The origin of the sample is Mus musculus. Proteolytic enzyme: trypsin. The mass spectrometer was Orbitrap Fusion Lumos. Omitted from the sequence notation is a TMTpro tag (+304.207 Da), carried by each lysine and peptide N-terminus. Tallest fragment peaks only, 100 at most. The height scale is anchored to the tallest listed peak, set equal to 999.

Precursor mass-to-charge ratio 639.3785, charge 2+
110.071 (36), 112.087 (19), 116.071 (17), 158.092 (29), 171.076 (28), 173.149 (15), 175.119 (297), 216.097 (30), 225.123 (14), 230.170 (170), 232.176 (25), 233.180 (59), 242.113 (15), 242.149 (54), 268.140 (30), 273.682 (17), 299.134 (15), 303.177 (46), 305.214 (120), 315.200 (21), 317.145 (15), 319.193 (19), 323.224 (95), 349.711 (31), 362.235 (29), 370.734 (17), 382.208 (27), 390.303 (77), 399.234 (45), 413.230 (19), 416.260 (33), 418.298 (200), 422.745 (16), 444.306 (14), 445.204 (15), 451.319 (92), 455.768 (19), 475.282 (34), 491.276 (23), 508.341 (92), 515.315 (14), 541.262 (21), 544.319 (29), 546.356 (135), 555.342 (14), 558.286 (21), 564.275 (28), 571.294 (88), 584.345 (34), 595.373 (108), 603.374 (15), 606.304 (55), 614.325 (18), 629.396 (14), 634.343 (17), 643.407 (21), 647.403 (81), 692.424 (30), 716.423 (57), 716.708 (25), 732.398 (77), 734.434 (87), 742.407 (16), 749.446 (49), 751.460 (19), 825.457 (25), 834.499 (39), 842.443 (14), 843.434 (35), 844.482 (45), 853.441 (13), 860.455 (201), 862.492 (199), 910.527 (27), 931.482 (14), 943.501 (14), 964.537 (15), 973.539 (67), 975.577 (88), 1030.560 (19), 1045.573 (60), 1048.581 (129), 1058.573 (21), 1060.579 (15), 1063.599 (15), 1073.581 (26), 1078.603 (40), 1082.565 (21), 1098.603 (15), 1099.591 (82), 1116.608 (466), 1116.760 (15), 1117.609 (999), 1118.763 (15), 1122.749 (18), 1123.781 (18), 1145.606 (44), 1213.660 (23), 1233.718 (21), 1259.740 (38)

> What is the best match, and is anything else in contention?
1. LQTSQLQR: 0.99

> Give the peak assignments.
y1 at 175.119 | y2 at 303.177 | y3 at 416.260 | y4 at 544.319 | y6 at 732.398 | y7 at 860.455 | b1 at 418.298 | b2 at 546.356 | b3 at 647.403 | b4 at 734.434 | b5 at 862.492 | b6 at 975.577 | y1-NH3 at 158.092 | y3-NH3 at 399.234 | y5-NH3 at 614.325 | y7-H2O at 842.443 | y7-NH3 at 843.434 | b3-H2O at 629.396 | b4-H2O at 716.423 | b5-H2O at 844.482 | a1 at 390.303 | a5 at 834.499 | internal QTS-H2O at 299.134 | internal QTS at 317.145 | internal QTSQ at 445.204 | Imm-R-NH3 at 112.087 | cleaved tag at 305.214

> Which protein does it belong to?
Trafficking protein particle complex subunit 13 (Trappc13, Q3TIR1), residues 291 to 298.

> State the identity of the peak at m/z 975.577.
The peak at m/z 975.577 is b6: the first 6 residues (LQTSQL), charge 1+.

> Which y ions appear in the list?
y1, y2, y3, y4, y6 and y7.